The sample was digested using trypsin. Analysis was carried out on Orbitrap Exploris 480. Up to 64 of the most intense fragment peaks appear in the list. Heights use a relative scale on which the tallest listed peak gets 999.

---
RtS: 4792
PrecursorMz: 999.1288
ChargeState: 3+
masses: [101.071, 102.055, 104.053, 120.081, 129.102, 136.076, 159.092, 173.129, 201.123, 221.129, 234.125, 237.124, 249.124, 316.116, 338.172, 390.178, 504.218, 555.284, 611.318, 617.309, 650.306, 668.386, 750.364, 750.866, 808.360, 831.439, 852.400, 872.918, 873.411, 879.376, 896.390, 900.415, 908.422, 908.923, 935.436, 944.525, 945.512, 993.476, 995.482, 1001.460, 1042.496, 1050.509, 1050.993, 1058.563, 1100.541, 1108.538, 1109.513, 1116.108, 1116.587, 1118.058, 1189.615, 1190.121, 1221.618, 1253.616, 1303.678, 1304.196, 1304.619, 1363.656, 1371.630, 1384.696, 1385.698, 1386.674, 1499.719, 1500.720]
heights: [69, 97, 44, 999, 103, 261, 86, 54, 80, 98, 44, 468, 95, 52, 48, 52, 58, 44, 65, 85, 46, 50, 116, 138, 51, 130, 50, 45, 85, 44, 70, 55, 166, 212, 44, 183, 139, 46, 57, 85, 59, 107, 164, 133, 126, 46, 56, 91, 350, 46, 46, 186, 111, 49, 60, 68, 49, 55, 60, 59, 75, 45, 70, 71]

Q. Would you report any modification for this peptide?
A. The answer is no.

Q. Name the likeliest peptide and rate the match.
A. ISPDRVYINYYDMNAANVGWNNSTFA (confident)

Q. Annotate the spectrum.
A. 104.053 M immonium, 120.081 F immonium, 136.076 Y immonium, 159.092 W immonium, 173.129 a2, 201.123 b2, 221.129 TF-CO internal, 237.124 y2, 249.124 TF internal, 338.172 y3, 611.318 b10^2, 750.364 b12^2, 750.866 b12^2 M+1, 831.439 b7, 879.376 y8-NH3, 896.390 y8, 908.422 b15^2, 908.923 b15^2 M+1, 935.436 b16-NH3^2, 944.525 b8, 1050.509 b18^2, 1058.563 b9, 1109.513 y10, 1221.618 b10, 1371.630 b24-NH3^2, 1384.696 b11, 1385.698 b11 M+1, 1499.719 b12, 1500.720 b12 M+1